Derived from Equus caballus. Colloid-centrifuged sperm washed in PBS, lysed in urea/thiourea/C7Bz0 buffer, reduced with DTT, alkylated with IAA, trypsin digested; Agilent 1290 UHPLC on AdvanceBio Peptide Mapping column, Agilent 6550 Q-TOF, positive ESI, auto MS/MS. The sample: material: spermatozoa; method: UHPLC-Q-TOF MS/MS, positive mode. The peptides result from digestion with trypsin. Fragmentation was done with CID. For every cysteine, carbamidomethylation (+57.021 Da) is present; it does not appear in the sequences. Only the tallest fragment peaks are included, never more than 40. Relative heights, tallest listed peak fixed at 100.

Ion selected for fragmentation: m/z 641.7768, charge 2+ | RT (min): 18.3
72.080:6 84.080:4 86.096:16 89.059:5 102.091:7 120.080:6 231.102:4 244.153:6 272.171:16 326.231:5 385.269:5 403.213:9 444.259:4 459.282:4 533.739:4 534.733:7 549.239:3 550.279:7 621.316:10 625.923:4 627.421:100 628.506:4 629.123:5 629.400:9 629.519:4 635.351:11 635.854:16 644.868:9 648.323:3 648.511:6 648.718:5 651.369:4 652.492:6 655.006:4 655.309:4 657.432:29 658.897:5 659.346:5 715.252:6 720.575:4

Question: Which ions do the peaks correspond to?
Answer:
* 272.171 = y2
* 403.213 = y3
* 550.279 = y4
* 621.316 = y5
* 533.739 = y9^2+
* 715.252 = b7-H2O
* 120.080 = F immonium

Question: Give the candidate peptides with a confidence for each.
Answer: ESGPCMAFMPR (99%)

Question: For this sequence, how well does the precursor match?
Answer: m/z (calc) = 641.7725; error = +6.7 ppm.